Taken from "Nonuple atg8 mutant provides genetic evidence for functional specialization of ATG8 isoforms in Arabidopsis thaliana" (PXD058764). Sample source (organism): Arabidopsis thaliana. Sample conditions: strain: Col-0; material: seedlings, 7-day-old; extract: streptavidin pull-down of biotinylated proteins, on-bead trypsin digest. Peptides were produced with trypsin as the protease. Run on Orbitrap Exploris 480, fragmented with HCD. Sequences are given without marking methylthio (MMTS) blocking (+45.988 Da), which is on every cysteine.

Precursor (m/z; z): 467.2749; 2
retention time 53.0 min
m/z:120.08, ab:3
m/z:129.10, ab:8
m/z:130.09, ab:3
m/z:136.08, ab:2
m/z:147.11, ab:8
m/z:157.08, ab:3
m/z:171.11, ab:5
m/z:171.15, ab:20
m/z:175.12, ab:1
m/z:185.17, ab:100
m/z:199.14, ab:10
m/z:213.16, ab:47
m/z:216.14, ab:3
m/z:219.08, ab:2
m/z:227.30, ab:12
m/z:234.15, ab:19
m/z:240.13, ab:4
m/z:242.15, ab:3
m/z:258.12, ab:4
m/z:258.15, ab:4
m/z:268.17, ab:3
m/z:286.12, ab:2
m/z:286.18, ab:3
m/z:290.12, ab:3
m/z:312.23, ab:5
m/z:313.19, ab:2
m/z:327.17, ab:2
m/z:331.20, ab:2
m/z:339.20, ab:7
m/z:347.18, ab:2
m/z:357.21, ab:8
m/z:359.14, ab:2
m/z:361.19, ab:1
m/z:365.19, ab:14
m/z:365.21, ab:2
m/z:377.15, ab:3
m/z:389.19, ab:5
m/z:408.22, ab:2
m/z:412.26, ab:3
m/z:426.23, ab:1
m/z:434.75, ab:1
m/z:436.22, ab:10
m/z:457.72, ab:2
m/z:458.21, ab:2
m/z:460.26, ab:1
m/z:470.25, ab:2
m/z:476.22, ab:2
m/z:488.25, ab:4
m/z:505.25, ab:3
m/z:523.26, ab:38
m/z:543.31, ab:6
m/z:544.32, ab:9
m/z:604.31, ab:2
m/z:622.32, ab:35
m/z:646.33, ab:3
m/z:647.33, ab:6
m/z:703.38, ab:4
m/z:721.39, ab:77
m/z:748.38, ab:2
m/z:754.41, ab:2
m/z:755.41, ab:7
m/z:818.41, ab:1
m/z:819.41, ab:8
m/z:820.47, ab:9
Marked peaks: 147.11: y1; 234.15: y2; 365.19: y3; 436.22: y4; 523.26: y5; 622.32: y6; 721.39: y7; 213.16: b2; 312.23: b3; 129.10: y1-H2O; 130.09: y1-NH3; 216.14: y2-H2O; 347.18: y3-H2O; 505.25: y5-H2O; 604.31: y6-H2O; 703.38: y7-H2O; 185.17: a2; 171.15: internal VV-CO; 199.14: internal VV; 219.08: internal MS; 240.13: internal VSA-H2O; 258.15: internal VSA; 268.17: internal VVS-H2O; 286.18: internal VVS; 290.12: internal SAM; 357.21: internal VVSA; 377.15: internal SAMS; 389.19: internal VSAM
Peptide: LVVVSAMSK
Probability: 99%
Alternative assignments: nothing close
Formula: C41H76N10O12S
Backbone bonds with an ion: 7 of 8
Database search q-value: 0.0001
Order not shown by the fragments: L1-V2